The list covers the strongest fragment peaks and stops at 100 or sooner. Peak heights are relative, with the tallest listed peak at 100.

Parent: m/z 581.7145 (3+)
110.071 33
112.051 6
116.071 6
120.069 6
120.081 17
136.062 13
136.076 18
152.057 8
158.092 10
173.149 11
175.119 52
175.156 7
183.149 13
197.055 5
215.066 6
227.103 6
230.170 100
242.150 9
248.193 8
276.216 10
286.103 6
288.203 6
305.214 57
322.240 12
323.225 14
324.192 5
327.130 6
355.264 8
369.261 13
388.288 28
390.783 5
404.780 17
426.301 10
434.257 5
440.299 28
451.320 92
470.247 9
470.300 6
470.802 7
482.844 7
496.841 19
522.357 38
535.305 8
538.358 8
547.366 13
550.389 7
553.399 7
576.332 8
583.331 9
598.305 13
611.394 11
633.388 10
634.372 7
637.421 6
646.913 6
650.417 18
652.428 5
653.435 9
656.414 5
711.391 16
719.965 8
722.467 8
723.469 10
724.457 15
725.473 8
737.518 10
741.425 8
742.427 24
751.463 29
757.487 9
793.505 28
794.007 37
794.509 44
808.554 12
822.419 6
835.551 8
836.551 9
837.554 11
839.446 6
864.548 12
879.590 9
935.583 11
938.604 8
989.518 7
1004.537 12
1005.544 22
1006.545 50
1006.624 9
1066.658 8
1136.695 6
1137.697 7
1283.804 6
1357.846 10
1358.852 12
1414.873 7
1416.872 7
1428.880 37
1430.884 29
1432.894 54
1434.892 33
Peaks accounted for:
tag ion 305.214
b(1)++ 369.261
b(2)++ 404.780
b(3)++ 440.299
y(1)+ 451.320
b(4)++ 496.841
y(2)+ 522.357
b(5)-H2O++ 538.358
b(5)++ 547.366
b(6)++ 611.394
y(3)-NH3+ 633.388
b(7)++ 646.913
y(3)+ 650.417
b(1)+ 737.518
y(4)+ 751.463
b(2)+ 808.554
y(5)+ 864.548
b(3)+ 879.590
y(6)+ 935.583
y(7)+ 1006.624
Match: [TMTpro]-K[TMTpro]AALTQAK[TMTpro]
Posterior probability: 99%
Other possibilities: none
Modified residues: a TMTpro tag on the N-terminus, a TMTpro tag on K1 and a TMTpro tag on K8
Explained intensity: 27%
Bonds covered: 7 of 7
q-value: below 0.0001
Species: Homo sapiens

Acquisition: The biological material was derived from Homo sapiens. Cardiomyocytes were lysed in SDS, reduced, alkylated, digested with trypsin, labelled with TMTpro, pooled and split into 20 high-pH fractions. FFPE heart tissue was digested label-free. Both were run on nanoLC C18 with Orbitrap Exploris 480 DDA. The protease here was trypsin. Fragmentation by HCD; spectra measured on Orbitrap Exploris 480.